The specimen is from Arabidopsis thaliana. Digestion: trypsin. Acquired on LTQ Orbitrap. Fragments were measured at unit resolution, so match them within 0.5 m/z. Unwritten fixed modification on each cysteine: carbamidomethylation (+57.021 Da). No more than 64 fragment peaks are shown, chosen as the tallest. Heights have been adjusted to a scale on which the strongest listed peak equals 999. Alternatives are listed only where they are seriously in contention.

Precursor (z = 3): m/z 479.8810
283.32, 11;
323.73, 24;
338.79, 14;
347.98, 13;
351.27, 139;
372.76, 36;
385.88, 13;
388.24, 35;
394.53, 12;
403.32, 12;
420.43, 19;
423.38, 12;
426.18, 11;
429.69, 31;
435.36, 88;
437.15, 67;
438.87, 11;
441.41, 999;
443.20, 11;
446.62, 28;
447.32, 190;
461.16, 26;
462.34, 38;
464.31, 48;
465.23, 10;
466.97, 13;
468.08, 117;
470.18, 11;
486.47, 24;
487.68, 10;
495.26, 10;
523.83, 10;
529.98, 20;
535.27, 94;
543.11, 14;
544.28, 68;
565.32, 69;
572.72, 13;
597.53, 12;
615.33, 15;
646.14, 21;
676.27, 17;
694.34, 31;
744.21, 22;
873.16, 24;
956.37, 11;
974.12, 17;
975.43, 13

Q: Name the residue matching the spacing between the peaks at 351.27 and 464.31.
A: It works out to 113.04, which fits leucine or isoleucine (L/I) (residue mass 113.08).

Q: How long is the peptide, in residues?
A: Its length is 12 residues.

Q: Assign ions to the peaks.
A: 351.27 y3 +GFK, 464.31 y4 +L, 565.32 y5 +T, 694.34 y6 +E, 744.21 b6, 372.76 b6++, 873.16 b7 +E, 437.15 b7++, 544.28 b9++ +TL, 323.73 b6-H3PO4++, 388.24 b7-H3PO4++, 535.27 b9-H2O++, 465.23 y4 13C

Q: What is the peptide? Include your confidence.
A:
* S[Phospho]GKFDEETLGFK | 99%

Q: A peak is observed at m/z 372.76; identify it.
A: Peak m/z 372.76 -> b6++: the first 6 residues (SGKFDE), charge 2+.